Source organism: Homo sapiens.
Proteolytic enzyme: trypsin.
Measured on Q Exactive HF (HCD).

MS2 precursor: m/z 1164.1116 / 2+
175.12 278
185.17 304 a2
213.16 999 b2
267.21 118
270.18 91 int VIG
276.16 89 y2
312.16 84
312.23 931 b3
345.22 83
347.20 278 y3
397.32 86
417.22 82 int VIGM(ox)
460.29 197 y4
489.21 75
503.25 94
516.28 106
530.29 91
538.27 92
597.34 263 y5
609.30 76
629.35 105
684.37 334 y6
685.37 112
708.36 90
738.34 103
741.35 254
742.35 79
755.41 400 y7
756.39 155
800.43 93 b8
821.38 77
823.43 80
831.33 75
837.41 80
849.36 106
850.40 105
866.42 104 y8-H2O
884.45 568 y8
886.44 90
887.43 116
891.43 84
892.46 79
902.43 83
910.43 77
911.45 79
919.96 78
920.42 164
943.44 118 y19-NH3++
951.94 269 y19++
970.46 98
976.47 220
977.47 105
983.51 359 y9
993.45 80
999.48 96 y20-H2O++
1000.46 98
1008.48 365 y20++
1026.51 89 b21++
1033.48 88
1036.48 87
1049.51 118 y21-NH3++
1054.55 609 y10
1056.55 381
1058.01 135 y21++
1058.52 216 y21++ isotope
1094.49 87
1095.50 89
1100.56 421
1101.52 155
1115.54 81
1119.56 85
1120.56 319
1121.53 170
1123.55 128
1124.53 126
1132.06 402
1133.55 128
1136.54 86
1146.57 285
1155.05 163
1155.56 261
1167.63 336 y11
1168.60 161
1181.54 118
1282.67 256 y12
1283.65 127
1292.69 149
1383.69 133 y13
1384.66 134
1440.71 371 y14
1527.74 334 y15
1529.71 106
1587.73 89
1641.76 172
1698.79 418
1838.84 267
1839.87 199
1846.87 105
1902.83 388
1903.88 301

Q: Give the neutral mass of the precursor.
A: 2326.209 Da, found by subtracting 1.00728 from the m/z and multiplying the difference by 2.

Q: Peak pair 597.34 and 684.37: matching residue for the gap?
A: The observed gap, 87.03, agrees with the residue mass of serine (S), 87.03.

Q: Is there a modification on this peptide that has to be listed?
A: Yes, record oxidation on M6.

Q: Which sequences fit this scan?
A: VLVIGM(ox)GNSGTDIAVEASHLAEK
Confidence: 99%

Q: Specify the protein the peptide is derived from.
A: Flavin-containing monooxygenase 1 (FMO1, Q01740), residues 187 to 209.